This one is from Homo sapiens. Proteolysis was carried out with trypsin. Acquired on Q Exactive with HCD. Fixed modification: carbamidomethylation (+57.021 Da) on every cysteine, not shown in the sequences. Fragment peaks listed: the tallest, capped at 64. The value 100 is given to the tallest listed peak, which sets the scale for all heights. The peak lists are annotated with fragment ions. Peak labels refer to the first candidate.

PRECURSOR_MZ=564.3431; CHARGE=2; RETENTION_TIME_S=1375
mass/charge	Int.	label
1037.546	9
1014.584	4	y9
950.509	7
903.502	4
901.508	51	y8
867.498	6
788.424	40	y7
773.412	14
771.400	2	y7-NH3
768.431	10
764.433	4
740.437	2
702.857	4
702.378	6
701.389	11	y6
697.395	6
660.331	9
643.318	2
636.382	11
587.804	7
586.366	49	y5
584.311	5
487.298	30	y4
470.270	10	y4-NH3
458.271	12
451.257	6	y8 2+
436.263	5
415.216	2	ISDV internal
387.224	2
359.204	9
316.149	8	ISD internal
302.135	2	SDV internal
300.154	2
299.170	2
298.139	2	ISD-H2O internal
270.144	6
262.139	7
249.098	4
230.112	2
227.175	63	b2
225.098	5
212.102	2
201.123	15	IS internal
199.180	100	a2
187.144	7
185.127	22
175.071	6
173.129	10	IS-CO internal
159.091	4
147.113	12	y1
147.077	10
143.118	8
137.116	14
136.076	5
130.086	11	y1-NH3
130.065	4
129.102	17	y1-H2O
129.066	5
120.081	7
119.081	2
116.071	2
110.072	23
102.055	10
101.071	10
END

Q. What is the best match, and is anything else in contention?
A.
1. IIISDVPSRK (99%)

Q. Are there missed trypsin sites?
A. After R9; 1 in total.

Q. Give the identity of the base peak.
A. At m/z 199.180 the ion is a2, which denotes the first 2 residues (II), charge 1+, minus CO.